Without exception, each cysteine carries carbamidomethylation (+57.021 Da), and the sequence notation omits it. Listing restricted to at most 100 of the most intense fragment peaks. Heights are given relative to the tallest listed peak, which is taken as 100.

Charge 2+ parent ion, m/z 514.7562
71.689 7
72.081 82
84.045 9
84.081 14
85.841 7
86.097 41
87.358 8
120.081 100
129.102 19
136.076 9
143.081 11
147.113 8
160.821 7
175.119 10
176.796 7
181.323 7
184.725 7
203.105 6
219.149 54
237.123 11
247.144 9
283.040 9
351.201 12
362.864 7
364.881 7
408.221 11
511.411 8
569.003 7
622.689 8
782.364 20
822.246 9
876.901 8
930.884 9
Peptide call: VFGESTGFGK
Reliability: 0.90
Formula: C47H69N11O15 | Theoretical neutral mass: 1027.4975 Da | Error: +0.4 ppm | Share of listed intensity explained: 62% | Bond coverage: 4 of 9 | Source protein: 14 kDa phosphohistidine phosphatase (si:dkey-51e6.1, A0A671VGF9) | Organism: Sparus aurata | Neutral mass: 1027.498 Da | Residues whose order the peaks leave open: V1-F2, G3-T6, F8-G9
Peaks accounted for:
mz,ion
72.081,imm(V)
84.045,imm(E-H2O)
84.081,imm(K-NH3)
120.081,imm(F)
129.102,y1-H2O
147.113,y1
219.149,a2
247.144,b2
351.201,y3
408.221,y4
782.364,y8

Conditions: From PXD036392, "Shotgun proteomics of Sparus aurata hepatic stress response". The sample was taken from Sparus aurata. Proteins were subjected to digestion with trypsin. What were the spectra measured on? Q Exactive.